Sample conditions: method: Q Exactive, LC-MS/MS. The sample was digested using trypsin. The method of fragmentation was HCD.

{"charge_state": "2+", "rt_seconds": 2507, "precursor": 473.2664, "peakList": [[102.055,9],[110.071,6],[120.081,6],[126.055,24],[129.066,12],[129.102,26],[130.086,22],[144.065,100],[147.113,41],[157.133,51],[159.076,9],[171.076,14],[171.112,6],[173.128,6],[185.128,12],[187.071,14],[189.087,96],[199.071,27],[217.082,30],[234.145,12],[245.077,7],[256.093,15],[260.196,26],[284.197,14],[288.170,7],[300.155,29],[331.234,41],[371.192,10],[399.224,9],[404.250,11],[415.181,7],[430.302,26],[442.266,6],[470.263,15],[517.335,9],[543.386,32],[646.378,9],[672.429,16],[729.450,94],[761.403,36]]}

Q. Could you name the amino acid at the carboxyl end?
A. That is lysine (K).

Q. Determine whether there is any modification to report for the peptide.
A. No, none.

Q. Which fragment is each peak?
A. 147.113 is y1+, 260.196 is y2+, 331.234 is y3+, 430.302 is y4+, 543.386 is y5+, 672.429 is y6+, 729.450 is y7+, 217.082 is b2+, 129.102 is y1-H2O+, 130.086 is y1-NH3+, 199.071 is b2-H2O+, 256.093 is b3-H2O+, 189.087 is a2+, 157.133 is int. AL-CO, 159.076 is int. TG, 171.112 is int. VA, 185.128 is int. AL, 187.071 is int. GE, 284.197 is int. LVA, 300.155 is int. GEL, 399.224 is int. GELV, 102.055 is Imm-E

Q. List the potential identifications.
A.
1. DTGELVALK (0.90)

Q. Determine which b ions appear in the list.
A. b2.

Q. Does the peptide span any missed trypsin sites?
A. None present.